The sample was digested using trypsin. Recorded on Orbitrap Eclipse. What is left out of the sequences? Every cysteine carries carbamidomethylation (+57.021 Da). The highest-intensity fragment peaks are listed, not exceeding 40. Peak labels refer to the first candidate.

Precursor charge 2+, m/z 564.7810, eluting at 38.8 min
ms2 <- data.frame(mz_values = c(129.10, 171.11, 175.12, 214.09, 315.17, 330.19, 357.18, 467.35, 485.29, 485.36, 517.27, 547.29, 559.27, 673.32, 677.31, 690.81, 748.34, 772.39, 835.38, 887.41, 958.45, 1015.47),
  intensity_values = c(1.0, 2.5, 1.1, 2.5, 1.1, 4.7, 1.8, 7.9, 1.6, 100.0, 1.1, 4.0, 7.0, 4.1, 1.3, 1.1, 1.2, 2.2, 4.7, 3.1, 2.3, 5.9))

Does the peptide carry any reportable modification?
None.

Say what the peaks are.
559.27 → y5
673.32 → y6
772.39 → y7
887.41 → y8
958.45 → y9
1015.47 → y10
171.11 → b2
357.18 → b4
129.10 → y1-H2O
315.17 → y3-H2O

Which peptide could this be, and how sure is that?
LGADVNPEEGK
Certainty: 99%
Likely co-fragmented peptide: FM(+15.99)SACGVADR (2+), giving y1 175.12, y5 517.27, y6 677.31, y7 748.34, y8 835.38